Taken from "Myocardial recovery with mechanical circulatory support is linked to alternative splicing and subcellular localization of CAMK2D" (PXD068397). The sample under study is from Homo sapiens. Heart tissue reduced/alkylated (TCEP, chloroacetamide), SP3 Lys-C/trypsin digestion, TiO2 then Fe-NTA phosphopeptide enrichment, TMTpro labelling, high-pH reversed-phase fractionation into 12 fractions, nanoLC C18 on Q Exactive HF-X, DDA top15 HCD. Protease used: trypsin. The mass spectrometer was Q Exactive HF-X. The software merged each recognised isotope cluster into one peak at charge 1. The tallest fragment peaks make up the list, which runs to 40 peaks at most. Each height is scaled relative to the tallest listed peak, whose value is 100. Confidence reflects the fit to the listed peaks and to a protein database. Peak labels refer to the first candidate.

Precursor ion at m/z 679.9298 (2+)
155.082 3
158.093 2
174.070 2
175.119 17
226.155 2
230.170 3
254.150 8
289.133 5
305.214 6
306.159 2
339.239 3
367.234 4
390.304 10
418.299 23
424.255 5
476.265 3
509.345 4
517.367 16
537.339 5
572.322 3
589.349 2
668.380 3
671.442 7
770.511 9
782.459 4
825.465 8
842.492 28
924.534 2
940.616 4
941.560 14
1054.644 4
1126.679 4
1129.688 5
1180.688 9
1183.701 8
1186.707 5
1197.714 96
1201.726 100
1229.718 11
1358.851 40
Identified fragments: y1-NH3 = 158.093, y1 = 175.119, int. VPG = 254.150, y2-NH3 = 289.133, whole tag = 305.214, y2 = 306.159, int. PGVI = 367.234, a1 = 390.304, b1 = 418.299, int. PGVIG = 424.255, y4 = 476.265, b2 = 517.367, int. PGVIGL = 537.339, y5-NH3 = 572.322, y5 = 589.349, b4 = 671.442, b5 = 770.511, y8-NH3 = 825.465, y8 = 842.492, y9-NH3 = 924.534, b7 = 940.616, y9 = 941.560, precursor = 1358.851
Best match: (tmtpro)-IVPGVIGLMR (0.99)
Error: +0.8 ppm; Share of listed intensity explained: 46%; Protein match: Titin (TTN, Q8WZ42); Location: 12185-12194; Protein's organism: Homo sapiens; Observed mass: 1357.845 Da; Order taken from the database: P3-G4